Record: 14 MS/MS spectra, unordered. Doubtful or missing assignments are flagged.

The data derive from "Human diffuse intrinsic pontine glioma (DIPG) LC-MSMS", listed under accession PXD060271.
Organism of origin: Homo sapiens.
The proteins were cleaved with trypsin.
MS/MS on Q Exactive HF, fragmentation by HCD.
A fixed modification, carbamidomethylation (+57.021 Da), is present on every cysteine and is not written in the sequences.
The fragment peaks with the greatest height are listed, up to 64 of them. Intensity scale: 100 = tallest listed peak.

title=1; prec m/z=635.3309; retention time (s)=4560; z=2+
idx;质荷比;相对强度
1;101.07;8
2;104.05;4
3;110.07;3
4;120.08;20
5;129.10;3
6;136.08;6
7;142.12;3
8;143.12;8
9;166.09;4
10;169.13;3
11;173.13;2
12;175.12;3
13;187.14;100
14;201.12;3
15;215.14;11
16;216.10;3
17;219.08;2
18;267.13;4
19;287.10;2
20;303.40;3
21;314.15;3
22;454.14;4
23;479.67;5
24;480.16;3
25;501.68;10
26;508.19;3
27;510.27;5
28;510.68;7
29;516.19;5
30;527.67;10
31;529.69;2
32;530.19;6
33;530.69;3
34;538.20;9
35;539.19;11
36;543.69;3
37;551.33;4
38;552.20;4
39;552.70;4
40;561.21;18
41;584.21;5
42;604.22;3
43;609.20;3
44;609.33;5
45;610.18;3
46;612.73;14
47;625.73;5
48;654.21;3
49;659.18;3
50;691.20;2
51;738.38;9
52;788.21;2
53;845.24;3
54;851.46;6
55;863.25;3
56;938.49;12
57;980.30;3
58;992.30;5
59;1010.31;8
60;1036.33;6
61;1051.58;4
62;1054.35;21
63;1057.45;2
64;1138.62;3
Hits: {"MSLSLEVATYR": 0.90}
Backbone bonds with an ion: 8 of 10
Protein: Nestin (NES, P48681)
Protein positions: 293-303
Taxon: Homo sapiens
Assigned peaks: 938.49 is y8+ | 738.38 is y6+ | 851.46 is y7+ | 136.08 is imm. Y | 609.33 is y5+ | 510.27 is y4+ | 104.05 is imm. M | 1051.58 is y9+ | 175.12 is y1+ | 1138.62 is y10+ | 314.15 is b3-H2O+ | 219.08 is b2+

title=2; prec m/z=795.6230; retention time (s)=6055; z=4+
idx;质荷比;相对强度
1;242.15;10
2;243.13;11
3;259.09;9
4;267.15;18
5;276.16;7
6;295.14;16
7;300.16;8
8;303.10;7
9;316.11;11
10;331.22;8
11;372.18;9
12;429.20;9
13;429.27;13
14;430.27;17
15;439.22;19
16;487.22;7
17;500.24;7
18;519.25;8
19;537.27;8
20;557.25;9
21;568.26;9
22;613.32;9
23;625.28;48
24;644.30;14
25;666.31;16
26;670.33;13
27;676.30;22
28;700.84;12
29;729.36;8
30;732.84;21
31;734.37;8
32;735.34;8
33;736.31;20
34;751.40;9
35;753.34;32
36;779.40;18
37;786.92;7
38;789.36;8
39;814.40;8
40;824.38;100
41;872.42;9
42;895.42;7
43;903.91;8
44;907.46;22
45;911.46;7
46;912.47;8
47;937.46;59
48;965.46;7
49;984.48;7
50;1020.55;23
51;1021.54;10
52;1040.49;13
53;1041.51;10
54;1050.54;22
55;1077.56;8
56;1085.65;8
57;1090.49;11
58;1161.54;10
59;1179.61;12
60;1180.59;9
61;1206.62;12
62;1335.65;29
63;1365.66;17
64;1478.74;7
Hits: {"LPESENLQEFWDNLIGGVDM(+15.99)VTDDDRR": 0.60, "another sequence or form": 0.40}
Assigned peaks: 676.30 is y5+ | 732.84 is y13++ | 1040.49 is b9+ | 700.84 is y13-CH4SO++ | 331.22 is y2+ | 903.91 is y16++ | 911.46 is b8+ | 895.42 is y16-NH3++

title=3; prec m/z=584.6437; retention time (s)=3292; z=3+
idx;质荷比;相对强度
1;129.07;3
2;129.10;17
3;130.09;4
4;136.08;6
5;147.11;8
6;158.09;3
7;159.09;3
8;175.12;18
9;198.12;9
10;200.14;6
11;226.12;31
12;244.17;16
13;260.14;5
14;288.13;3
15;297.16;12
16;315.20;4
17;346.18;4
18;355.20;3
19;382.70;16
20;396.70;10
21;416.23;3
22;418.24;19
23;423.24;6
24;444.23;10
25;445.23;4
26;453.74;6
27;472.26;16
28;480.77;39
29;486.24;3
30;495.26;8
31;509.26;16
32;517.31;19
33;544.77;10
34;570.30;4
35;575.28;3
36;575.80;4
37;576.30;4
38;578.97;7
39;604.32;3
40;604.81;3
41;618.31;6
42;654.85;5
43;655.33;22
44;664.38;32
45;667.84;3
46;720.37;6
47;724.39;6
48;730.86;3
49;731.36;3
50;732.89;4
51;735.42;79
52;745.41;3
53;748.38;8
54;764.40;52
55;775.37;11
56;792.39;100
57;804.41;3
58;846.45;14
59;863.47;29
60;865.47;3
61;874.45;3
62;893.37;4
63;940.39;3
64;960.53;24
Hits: {"TWRPNHPQAFVGSVR": 0.99}
Backbone bonds with an ion: 10 of 14
Protein: Thyroid transcription factor 1-associated protein 26 (CCDC59, Q9P031)
Protein positions: 36-50
Taxon: Homo sapiens
Assigned peaks: 792.39 is b6+ | 735.42 is y7+ | 764.40 is a6+ | 480.77 is y9++ | 664.38 is y6+ | 226.12 is int PQ | 863.47 is y8+ | 960.53 is y9+ | 655.33 is b5+ | 517.31 is y5+ | 418.24 is y4+ | 175.12 is y1+ | 509.26 is b8++ | 472.26 is y9-NH3++ | 846.45 is y8-NH3+ | 297.16 is int PQA | 775.37 is b6-NH3+ | 444.23 is b3+ | 396.70 is b6++ | 544.77 is b9++ | 198.12 is int PQ-CO | 578.97 is precursor-NH3+++ | 724.39 is y13-NH3++ | 423.24 is y8-H2O++ | 618.31 is b10++ | 654.85 is y12++ | 260.14 is a2+ | 445.23 is b7++ | 732.89 is y13++ | 731.36 is b13-NH3++ | 288.13 is b2+ | 159.09 is imm. W | 667.84 is b11++ | 158.09 is y1-NH3+ | 730.86 is b13-H2O++

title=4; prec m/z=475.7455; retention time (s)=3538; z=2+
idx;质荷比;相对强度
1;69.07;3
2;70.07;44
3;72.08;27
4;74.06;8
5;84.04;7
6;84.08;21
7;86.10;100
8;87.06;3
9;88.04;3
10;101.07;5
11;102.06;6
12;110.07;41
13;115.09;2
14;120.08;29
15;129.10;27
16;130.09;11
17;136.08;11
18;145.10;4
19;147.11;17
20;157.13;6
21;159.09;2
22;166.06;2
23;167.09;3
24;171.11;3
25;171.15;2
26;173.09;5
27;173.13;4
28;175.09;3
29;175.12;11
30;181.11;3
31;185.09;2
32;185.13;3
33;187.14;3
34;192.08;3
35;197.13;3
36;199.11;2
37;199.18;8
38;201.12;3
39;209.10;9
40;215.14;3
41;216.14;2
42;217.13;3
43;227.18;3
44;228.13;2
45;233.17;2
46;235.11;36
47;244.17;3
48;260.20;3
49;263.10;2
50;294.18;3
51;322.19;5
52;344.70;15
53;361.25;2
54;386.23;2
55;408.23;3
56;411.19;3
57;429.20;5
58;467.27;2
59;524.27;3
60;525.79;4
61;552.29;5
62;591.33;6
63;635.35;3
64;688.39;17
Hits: {"DFPTETIK": 0.95}
Backbone bonds with an ion: 5 of 7
Protein: Interferon-related developmental regulator 1 (IFRD1, O00458)
Protein positions: 350-357
Taxon: Homo sapiens
Assigned peaks: 86.10 is imm. L/I | 70.07 is imm. P | 235.11 is a2+ | 120.08 is imm. F | 129.10 is y1-H2O+ | 84.08 is imm. K-NH3 | 147.11 is y1+ | 688.39 is y6+ | 344.70 is y6++ | 130.09 is y1-NH3+ | 74.06 is imm. T | 84.04 is imm. E-H2O | 591.33 is y5+ | 102.06 is imm. E | 429.20 is int PTET | 197.13 is int TI-H2O | 88.04 is a1+ | 187.14 is int TI-CO | 260.20 is y2+ | 171.11 is int PT-CO | 215.14 is int TI | 263.10 is b2+ | 199.11 is int PT | 361.25 is y3+

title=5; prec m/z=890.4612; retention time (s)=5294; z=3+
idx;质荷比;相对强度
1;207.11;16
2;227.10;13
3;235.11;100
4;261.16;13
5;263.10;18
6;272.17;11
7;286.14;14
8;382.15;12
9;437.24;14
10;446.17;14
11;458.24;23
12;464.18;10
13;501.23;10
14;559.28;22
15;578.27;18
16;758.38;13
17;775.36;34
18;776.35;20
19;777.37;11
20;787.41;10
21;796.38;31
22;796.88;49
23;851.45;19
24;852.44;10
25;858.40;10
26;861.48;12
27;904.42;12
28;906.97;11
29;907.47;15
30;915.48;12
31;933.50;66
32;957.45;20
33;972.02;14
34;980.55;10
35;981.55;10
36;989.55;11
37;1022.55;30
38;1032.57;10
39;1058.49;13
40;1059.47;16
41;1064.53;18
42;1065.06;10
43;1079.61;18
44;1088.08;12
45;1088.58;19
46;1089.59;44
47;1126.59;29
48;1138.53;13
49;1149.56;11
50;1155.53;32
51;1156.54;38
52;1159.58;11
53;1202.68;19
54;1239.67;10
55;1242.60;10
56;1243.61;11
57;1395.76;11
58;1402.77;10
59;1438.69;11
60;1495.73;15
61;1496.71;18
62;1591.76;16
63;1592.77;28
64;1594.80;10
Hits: {"AYM(+15.99)LMTLQGLEYLHQHWILHR": 0.98}
Backbone bonds with an ion: 12 of 20
Protein: Cyclin-dependent kinase 7 (CDK7, P50613)
Protein positions: 116-136
Taxon: Homo sapiens
Assigned peaks: 235.11 is b2+ | 1022.55 is y16++ | 1126.59 is y8+ | 1088.58 is y17++ isotope | 851.45 is y13++ | 207.11 is a2+ | 907.47 is y14-NH3++ isotope | 972.02 is y15++ | 261.16 is y4-NH3++ | 861.48 is y6+ | 1088.08 is y17++ | 382.15 is b3+ | 915.48 is y14++ | 906.97 is y14-NH3++ | 989.55 is y7+ | 1402.77 is y10+ | 1239.67 is y9+

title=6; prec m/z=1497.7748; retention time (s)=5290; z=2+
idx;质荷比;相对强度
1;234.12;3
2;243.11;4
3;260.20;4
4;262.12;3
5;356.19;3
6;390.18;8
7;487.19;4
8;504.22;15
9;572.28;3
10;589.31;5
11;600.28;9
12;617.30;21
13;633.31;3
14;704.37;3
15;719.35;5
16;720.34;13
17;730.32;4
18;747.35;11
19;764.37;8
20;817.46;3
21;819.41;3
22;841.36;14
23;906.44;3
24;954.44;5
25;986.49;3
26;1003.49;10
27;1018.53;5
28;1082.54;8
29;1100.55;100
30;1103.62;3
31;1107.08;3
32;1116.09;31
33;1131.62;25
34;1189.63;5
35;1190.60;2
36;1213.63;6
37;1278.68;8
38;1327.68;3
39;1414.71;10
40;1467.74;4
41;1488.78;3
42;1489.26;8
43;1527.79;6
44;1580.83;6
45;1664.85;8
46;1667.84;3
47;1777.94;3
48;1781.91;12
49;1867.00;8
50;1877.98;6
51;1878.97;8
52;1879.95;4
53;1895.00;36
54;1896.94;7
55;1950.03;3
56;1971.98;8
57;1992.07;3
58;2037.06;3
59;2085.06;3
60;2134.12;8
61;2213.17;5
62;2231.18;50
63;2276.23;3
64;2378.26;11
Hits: {"NFQNIFPPSATLHLSNIPPSVSEEDLK": 0.99}
Backbone bonds with an ion: 22 of 26
Protein: Polypyrimidine tract-binding protein 1 (PTBP1, P26599)
Protein positions: 471-497
Taxon: Homo sapiens
Assigned peaks: 1100.55 is y10+ | 2231.18 is y21+ | 1895.00 is b17+ | 1116.09 is y21++ | 617.30 is b5+ | 504.22 is b4+ | 720.34 is y6+ | 1781.91 is b16+ | 747.35 is b6-NH3+ | 1414.71 is y13+ | 1003.49 is y9+ | 600.28 is b5-NH3+ | 2134.12 is y20+ | 1489.26 is precursor-NH3++ | 1082.54 is y10-H2O+ | 1867.00 is a17+ | 764.37 is b6+ | 1878.97 is y17+ | 390.18 is b3+ | 1664.85 is y15+ | 1527.79 is y14+ | 1580.83 is b14+ | 1877.98 is b17-NH3+ | 1213.63 is y11+ | 1189.63 is y22++ | 2213.17 is y21-H2O+ | 589.31 is a5+ | 1467.74 is b13+ | 260.20 is y2+ | 243.11 is int QN | 487.19 is b4-NH3+ | 2037.06 is y19+ | 906.44 is y8+ | 633.31 is y5+ | 1777.94 is y16+ | 1327.68 is y12+ | 262.12 is b2+ | 819.41 is y7+ | 1950.03 is y18+ | 356.19 is int QNI | 1107.08 is y21-H2O++ | 1488.78 is precursor-H2O++ | 234.12 is a2+ | 1667.84 is b15+

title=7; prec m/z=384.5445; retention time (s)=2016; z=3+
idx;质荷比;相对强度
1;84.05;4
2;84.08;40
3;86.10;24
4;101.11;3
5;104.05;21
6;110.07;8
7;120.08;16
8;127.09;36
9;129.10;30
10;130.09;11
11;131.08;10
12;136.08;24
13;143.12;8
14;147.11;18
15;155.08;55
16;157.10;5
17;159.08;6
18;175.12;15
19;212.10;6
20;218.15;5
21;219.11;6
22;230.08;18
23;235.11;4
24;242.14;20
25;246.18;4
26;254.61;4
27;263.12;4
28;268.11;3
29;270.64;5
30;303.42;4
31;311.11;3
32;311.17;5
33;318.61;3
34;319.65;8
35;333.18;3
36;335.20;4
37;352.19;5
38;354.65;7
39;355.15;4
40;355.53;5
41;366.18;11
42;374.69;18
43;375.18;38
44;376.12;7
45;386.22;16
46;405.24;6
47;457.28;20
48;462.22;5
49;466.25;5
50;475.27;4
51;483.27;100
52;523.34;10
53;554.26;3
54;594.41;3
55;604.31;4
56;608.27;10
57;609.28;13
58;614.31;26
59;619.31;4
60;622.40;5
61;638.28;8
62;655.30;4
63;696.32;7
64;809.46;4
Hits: {"SPGTPRPPGASK": 0.35, "another sequence or form": 0.65}
Assigned peaks: 84.08 is imm. K-NH3 | 129.10 is y1-H2O+ | 147.11 is y1+ | 130.09 is y1-NH3+ | 405.24 is y8++ | 355.53 is y11+++ | 157.10 is a2+ | 475.27 is y10-H2O++ | 809.46 is y8+ | 101.11 is imm. K

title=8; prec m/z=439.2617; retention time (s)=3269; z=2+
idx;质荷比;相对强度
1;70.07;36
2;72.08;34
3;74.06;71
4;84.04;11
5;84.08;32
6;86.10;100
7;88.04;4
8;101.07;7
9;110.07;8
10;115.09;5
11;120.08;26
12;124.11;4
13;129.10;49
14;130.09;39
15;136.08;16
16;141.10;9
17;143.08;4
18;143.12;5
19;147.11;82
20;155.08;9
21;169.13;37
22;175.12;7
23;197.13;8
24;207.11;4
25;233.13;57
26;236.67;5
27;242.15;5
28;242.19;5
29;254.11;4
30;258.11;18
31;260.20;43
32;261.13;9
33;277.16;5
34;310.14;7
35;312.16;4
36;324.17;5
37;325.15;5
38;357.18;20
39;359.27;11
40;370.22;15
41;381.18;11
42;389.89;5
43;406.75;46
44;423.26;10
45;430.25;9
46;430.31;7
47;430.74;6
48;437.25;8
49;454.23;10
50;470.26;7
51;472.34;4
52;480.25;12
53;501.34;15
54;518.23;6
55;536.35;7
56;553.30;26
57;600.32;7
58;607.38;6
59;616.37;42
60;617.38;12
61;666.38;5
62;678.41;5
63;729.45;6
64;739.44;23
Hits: {"QAAAIYLK": 0.95}
Backbone bonds with an ion: 6 of 7
Protein: Importin-8 (IPO8, O15397)
Protein positions: 54-61
Taxon: Homo sapiens
Assigned peaks: 86.10 is imm. L/I | 147.11 is y1+ | 129.10 is y1-H2O+ | 260.20 is y2+ | 130.09 is y1-NH3+ | 84.08 is imm. K-NH3 | 136.08 is imm. Y | 84.04 is imm. Q-NH3 | 423.26 is y3+ | 430.25 is precursor-H2O++ | 437.25 is b5-H2O+ | 101.07 is a1+ | 600.32 is b6-H2O+ | 536.35 is y4+ | 607.38 is y5+ | 430.74 is precursor-NH3++ | 242.19 is y2-H2O+ | 325.15 is b4-NH3+ | 678.41 is y6+ | 324.17 is b4-H2O+ | 254.11 is b3-NH3+

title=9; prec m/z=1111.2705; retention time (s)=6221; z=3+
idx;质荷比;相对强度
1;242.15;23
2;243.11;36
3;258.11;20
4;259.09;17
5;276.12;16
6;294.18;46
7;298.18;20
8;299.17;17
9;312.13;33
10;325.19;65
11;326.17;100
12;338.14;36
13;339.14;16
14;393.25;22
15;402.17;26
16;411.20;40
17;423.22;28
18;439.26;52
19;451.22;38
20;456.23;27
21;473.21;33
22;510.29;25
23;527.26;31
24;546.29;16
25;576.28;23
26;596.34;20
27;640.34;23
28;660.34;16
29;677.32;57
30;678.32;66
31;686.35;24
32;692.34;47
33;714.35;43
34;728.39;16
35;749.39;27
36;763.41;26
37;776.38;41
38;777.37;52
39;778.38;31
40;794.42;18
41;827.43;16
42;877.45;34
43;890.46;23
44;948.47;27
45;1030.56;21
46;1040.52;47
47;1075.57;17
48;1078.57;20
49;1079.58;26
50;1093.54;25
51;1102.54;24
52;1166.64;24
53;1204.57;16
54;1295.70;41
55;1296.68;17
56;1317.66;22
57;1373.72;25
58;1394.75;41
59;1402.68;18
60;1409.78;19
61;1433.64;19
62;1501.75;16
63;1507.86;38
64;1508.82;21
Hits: none found

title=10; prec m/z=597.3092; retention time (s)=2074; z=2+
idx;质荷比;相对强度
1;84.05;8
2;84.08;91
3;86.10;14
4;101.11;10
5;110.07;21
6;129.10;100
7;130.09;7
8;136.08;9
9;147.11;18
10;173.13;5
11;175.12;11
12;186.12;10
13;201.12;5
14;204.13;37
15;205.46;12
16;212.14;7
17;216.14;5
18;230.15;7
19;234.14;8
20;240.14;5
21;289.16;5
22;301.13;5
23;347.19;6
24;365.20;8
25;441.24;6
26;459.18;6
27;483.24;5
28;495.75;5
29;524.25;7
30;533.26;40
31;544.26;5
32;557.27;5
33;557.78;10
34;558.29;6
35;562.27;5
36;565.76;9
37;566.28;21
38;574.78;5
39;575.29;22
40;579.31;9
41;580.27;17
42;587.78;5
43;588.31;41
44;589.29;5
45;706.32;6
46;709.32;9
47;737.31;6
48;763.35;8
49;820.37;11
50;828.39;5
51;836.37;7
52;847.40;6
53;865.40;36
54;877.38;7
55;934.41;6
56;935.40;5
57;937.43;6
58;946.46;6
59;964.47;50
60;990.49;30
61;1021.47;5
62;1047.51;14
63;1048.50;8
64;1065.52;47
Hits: unidentified

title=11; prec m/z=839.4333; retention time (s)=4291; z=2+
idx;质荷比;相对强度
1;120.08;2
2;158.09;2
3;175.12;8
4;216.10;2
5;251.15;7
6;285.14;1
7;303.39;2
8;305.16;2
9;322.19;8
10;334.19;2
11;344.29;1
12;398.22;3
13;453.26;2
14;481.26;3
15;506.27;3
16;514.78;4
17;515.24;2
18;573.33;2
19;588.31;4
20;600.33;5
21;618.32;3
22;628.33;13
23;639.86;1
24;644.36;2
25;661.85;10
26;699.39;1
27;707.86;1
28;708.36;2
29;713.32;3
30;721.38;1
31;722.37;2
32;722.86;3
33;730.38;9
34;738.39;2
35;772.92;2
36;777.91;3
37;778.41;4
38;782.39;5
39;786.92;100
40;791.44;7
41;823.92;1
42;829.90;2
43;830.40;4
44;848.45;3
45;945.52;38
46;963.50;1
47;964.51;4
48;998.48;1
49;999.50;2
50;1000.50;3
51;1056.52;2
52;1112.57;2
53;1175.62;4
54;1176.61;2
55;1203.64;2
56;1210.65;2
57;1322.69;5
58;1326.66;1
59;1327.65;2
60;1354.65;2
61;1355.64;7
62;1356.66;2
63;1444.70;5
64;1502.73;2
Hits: not identified

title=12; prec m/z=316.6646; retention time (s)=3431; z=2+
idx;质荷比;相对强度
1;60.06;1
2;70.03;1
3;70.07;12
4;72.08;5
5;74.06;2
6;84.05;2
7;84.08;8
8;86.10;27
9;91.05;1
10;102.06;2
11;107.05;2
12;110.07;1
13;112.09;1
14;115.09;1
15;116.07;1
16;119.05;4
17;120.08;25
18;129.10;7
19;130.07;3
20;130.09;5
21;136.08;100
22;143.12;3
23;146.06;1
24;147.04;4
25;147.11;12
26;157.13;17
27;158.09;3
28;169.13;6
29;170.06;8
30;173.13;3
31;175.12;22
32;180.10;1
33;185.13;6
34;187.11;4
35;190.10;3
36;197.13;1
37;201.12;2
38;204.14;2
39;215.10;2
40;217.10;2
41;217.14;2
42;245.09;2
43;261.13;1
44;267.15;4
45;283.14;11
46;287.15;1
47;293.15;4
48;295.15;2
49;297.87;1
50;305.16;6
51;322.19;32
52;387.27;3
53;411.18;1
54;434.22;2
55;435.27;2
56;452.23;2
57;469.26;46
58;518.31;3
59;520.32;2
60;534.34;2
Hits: not identified

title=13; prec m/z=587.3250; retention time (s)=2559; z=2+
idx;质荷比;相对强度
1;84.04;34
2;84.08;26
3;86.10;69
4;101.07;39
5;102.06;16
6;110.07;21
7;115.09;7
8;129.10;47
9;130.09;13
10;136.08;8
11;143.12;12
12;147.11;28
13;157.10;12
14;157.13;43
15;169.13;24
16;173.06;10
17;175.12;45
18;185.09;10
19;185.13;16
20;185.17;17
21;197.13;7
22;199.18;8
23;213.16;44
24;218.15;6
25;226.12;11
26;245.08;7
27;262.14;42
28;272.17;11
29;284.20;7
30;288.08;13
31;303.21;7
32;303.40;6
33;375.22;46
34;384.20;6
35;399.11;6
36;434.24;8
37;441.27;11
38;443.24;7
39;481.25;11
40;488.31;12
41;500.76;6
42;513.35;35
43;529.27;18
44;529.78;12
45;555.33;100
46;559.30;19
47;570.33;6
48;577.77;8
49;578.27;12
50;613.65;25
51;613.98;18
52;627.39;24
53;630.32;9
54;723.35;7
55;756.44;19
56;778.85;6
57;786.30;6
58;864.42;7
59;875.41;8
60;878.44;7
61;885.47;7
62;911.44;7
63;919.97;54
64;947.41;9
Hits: no peptide assigned

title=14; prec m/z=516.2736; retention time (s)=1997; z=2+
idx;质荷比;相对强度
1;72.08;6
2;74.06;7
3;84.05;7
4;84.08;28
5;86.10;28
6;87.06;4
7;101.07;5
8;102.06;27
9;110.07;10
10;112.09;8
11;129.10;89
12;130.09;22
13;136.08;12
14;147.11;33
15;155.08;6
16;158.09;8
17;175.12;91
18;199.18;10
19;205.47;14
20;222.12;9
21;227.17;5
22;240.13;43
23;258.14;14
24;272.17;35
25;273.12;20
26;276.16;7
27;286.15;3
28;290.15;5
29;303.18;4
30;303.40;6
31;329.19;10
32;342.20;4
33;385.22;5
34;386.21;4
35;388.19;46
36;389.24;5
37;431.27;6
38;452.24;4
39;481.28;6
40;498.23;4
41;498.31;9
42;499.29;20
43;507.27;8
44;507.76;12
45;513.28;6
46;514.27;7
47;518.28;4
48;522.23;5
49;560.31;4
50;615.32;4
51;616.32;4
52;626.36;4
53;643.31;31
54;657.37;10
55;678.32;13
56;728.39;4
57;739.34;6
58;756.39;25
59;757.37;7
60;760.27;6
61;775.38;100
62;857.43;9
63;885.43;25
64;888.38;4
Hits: {"RVEEELEK": 0.75, "another sequence or form": 0.25}
Assigned peaks: 129.10 is y1-H2O+ | 147.11 is y1+ | 643.31 is b5+ | 86.10 is imm. L/I | 84.08 is imm. K-NH3 | 102.06 is imm. E | 885.43 is b7+ | 756.39 is b6+ | 130.09 is y1-NH3+ | 258.14 is y2-H2O+ | 507.76 is precursor-NH3++ | 857.43 is y7-H2O+ | 507.27 is precursor-H2O++ | 112.09 is imm. R-NH3 | 276.16 is y2+ | 514.27 is b4+ | 84.05 is imm. E-H2O | 72.08 is imm. V | 389.24 is y3+ | 385.22 is b3+ | 518.28 is y4+ | 728.39 is a6+